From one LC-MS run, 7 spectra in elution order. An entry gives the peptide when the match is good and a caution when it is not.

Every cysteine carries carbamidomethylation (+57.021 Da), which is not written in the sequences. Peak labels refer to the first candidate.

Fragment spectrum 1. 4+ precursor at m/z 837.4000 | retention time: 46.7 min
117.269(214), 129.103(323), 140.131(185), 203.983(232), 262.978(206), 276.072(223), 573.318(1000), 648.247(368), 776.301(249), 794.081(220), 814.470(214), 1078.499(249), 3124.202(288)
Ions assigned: y(5) 573.318 | y(7) +QL 814.470 | b(5) 648.247 | b(6) +Q 776.301 | b(18)-H2O++ 1078.499
Proposed peptide: SCREDQKPVMDDQRDLISNNEQLPMLGR selected as M+2
Confidence: 0.35
Lower-ranked matches: SCREDQKPVMDDQRDLISN[+0.9840]NEQLPMLGR selected as M+1 (prob. 0.10); SCREDQKPVMDDQRDLISNN[+0.9840]EQLPMLGR selected as M+1 (prob. 0.05)

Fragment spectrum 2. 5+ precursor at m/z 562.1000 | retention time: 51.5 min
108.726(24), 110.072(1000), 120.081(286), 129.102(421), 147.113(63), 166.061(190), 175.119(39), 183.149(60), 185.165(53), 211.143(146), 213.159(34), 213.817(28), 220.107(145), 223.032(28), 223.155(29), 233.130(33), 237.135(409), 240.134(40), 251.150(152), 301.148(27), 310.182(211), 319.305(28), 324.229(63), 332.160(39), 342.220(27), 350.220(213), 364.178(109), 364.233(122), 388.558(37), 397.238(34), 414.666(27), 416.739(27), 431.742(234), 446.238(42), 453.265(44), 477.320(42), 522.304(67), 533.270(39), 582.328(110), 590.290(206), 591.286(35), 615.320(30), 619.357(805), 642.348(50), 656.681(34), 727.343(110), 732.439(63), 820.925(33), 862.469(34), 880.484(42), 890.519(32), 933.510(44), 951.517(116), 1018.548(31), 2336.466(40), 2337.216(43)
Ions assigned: y(1) +K 147.113 | y(4) +GQN 446.238 | y(5) +S 533.270 | y(6) +G 590.290 | y(7) +H 727.343 | y(7)++ 364.178 | y(11)++ 582.328 | y(11)+++ 388.558 | b(2) +VH 237.135 | b(3) +L 350.220 | b(14)++ 820.925 | y(1)-H2O 129.102 | y(12)-NH3++ 642.348 | y(21)-H2O 2337.216 | PL-CO internal 183.149 | LV-CO internal 185.165 | PL internal 211.143 | LV internal 213.159 | HL-CO internal 223.155 | HL internal 251.150 | PLL internal 324.229 | LIH internal 364.233 | LLIH internal 477.320 | immonium H 110.072 | immonium F 120.081
Proposed peptide: VHLVMEKGDTVFFHPLLIHGSGQNK selected as M+3
Confidence: 0.90
Lower-ranked matches: none found
Calculated monoisotopic mass: 2802.4639 Da
Bonds covered: 8 of 24

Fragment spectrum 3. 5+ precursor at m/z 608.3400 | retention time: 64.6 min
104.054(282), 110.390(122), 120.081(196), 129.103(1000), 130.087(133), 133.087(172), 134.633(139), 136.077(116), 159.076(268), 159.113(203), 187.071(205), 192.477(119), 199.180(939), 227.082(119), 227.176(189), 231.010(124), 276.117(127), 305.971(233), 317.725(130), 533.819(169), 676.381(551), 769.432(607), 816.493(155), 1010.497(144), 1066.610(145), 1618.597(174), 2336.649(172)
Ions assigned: y(7) 816.493 | y(9) +HL 1066.610 | y(9)++ 533.819 | y(12)++ +GID 676.381 | y(14)++ +SV 769.432 | b(2) +IL 227.176 | y(1)-H2O 129.103 | y(1)-NH3 130.087 | a(2) 199.180 | DA-CO internal 159.076 | DA internal 187.071 | immonium M 104.054
Proposed peptide: ILDAAGAN[+0.9840]LKVISTMSVGIDHLALDEIKK selected as M+1
Confidence: 0.30
Lower-ranked matches: ILDAAGANLKVISTMSVGIDHLALDEIKK selected as M+2 (prob. 0.25)

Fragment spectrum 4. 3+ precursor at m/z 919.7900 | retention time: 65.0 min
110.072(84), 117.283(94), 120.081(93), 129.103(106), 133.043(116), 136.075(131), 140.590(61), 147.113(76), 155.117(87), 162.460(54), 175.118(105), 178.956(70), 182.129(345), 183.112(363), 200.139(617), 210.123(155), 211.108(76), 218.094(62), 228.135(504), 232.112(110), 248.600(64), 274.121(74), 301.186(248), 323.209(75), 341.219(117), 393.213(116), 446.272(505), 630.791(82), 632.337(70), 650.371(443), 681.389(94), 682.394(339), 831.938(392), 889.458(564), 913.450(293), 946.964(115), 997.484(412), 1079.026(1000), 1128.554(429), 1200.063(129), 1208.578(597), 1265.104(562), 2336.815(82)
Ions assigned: y(1) +R 175.118 | y(4) +SAI 446.272 | y(6) +AD 632.337 | y(12)++ 650.371 | y(15)++ +FTD 831.938 | y(16)++ +D 889.458 | y(17)++ +D 946.964 | y(18)++ +T 997.484 | y(19)++ +Y 1079.026 | y(20)++ +V 1128.554 | y(21)++ +C 1208.578 | y(22)++ +I 1265.104 | b(2) +QV 228.135 | b(3) +I 341.219 | y(21)-NH3++ 1200.063 | b(2)-H2O 210.123 | b(2)-NH3 211.108 | b(3)-H2O 323.209 | a(2) 200.139 | parent-H2O+++ 913.450 | IC internal 274.121 | immonium F 120.081 | immonium C(cam) 133.043 | immonium Y 136.075
Proposed peptide: QVICVYTDDFTDRLGVLEADSAIR selected as M+1
Confidence: 0.98
Lower-ranked matches: none found
Calculated monoisotopic mass: 2755.3487 Da
Bonds covered: 12 of 23

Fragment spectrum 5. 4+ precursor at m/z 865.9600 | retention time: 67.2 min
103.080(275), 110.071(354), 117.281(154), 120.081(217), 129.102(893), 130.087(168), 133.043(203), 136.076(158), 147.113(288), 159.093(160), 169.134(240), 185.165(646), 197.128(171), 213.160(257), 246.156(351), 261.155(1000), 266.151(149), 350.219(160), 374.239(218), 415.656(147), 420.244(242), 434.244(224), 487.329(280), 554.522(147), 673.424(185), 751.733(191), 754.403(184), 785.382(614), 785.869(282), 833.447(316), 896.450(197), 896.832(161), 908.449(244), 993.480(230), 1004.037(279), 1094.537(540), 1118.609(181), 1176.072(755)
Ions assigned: y(1) +K 147.113 | y(2) +N 261.155 | y(3) +I 374.239 | y(4) +L 487.329 | y(6) +SV 673.424 | y(7) +C 833.447 | y(8) +C 993.480 | y(9) +T 1094.537 | b(6) 754.403 | b(7)++ +I 434.244 | y(1)-H2O 129.102 | y(1)-NH3 130.087 | immonium H 110.071 | immonium C(cam) 133.043
Proposed peptide: LKDHM[+15.9949]LIPVSMSELEKVDGLLTCCSVLINK selected as M+2
Confidence: 0.85
Lower-ranked matches: LKDHMLIPVSM[+15.9949]SELEKVDGLLTCCSVLINK selected as M+2 (prob. 0.05)
Calculated monoisotopic mass: 3457.7693 Da
Bonds covered: 10 of 29

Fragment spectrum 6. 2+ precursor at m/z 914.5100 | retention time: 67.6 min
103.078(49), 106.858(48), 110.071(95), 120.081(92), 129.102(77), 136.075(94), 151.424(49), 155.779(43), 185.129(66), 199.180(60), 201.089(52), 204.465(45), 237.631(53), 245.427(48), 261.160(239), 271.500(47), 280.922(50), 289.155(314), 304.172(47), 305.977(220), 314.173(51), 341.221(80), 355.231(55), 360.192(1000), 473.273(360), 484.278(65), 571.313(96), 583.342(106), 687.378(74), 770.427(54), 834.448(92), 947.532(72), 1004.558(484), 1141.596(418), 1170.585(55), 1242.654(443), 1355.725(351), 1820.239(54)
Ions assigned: y(7) 687.378 | y(8) +F 834.448 | y(9) +I 947.532 | y(10) +G 1004.558 | y(11) +H 1141.596 | y(12) +T 1242.654 | y(13) +L 1355.725 | y(15)++ +AI 770.427 | b(2) +[+26.0157]-VY 289.155 | b(3) +A 360.192 | b(4) +I 473.273 | b(10)++ 571.313 | a(2) 261.160 | AI internal 185.129 | immonium H 110.071 | immonium F 120.081 | immonium Y 136.075
Proposed peptide: [+26.0157]-VYAILTHGIFSGPAISR
Confidence: 0.85
Lower-ranked matches: none found
Calculated monoisotopic mass: 1827.0043 Da
Bonds covered: 9 of 16

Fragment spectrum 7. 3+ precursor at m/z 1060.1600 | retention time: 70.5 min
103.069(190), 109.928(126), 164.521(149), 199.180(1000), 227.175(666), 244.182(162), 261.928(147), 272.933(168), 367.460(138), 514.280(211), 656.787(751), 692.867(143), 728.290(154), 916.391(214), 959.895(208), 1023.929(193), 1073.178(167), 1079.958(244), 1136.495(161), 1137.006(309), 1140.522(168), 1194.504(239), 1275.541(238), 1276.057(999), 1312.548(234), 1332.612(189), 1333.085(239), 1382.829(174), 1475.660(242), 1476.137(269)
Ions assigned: y(9) 1140.522 | y(11) +GD 1312.548 | y(11)++ 656.787 | y(19)++ 1079.958 | y(20)++ +I 1136.495 | y(22)++ +YD 1275.541 | y(26)++ 1475.660 | b(2) +LL 227.175 | b(5) +ASE 514.280 | a(2) 199.180 | y(20)++ isotope 1137.006
Proposed peptide: LLASEIYDILQSSNMADGDSFNEMNSRR selected as M+2
Confidence: 0.70
Lower-ranked matches: LLASEIYDILQSSN[+0.9840]MADGDSFNEMNSRR selected as M+1 (prob. 0.15)

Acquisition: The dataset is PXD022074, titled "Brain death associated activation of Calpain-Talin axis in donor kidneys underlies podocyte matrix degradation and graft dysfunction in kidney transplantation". Sample species: Homo sapiens. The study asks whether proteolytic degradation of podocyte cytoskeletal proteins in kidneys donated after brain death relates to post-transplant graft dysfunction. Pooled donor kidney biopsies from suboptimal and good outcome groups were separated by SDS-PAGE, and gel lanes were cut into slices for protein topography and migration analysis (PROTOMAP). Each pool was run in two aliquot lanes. Sample details: run type: fraction series; material: kidney cortex biopsy, pooled; fraction: gel slice 16. Proteins were subjected to digestion with trypsin. Mass spectrometer: Q Exactive HF.